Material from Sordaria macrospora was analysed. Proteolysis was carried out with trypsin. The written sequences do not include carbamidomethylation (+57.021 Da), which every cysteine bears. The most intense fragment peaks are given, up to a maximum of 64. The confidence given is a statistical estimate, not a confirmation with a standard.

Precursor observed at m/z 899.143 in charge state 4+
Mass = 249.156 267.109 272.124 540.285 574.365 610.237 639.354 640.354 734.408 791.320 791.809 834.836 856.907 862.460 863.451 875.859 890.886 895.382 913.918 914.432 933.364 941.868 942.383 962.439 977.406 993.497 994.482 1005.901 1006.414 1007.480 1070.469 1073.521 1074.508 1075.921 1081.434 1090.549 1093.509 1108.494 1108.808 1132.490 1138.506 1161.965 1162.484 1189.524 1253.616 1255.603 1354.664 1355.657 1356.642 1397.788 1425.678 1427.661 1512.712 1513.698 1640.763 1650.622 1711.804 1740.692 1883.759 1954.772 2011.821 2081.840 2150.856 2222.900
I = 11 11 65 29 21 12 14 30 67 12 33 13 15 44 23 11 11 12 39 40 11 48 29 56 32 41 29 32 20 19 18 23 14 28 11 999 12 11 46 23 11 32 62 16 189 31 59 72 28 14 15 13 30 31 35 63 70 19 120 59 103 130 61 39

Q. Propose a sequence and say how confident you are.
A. [Acetyl]-SAANDDAQHEHTFDSVDAGASATYPMQCSALRK [good, 90%]

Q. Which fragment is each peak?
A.
574.365: y5
734.408: y6 +C
862.460: y7 +Q
993.497: y8 +M
1090.549: y9 +P
1253.616: y10 +Y
1354.664: y11 +T
1425.678: y12 +A
1512.712: y13 +S
1640.763: y15 +GA
1711.804: y16 +A
913.918: y17(2+) +D
272.124: b3 +[Acetyl]-SAA
1081.434: b10
791.320: b14(2+)
834.836: b15(2+) +S
941.868: b17(2+) +VD
977.406: b18(2+) +A
1005.901: b19(2+) +G
2081.840: b20 +A
1073.521: y9-NH3
1650.622: b15-H2O
875.859: b16-NH3(2+)
933.364: b17-NH3(2+)
2150.856: b21-H2O
1075.921: b21-H2O(2+)
2222.900: b22-NH3
1161.965: b23-H2O(2+)
1162.484: b23-NH3(2+)
267.109: int HE
1355.657: y11 isotope

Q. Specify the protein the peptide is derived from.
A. Eukaryotic translation initiation factor 5A (SMACR_01714, A0A8S9A1U8), residues 2 to 34.

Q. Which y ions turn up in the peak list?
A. y5, y6, y7, y8, y9, y10, y11, y12, y13, y15, y16 and y17.